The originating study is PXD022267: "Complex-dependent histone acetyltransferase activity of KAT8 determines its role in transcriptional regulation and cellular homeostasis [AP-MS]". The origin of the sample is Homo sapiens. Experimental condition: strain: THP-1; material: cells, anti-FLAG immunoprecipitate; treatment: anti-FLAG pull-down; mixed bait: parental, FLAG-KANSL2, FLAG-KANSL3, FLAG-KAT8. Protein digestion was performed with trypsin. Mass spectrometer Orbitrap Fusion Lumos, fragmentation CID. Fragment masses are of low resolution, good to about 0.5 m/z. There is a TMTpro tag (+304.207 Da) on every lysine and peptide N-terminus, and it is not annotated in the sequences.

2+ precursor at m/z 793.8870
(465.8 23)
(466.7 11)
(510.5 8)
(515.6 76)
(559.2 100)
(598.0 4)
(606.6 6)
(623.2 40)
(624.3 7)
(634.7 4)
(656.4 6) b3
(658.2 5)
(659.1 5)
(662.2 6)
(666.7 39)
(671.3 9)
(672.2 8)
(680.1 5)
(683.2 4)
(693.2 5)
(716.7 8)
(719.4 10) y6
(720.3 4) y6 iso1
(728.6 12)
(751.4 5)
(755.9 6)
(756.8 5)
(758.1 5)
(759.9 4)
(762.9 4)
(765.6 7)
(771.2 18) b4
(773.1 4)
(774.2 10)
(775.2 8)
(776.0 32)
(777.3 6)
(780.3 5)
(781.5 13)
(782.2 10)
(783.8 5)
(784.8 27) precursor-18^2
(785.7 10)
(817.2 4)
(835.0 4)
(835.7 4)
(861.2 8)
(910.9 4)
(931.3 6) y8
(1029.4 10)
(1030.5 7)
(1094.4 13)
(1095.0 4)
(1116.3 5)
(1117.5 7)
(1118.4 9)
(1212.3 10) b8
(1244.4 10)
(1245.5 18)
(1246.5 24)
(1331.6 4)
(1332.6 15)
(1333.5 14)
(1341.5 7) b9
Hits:
#1 GFFDPNTEENL | 50%
Observed mass: 1585.759 Da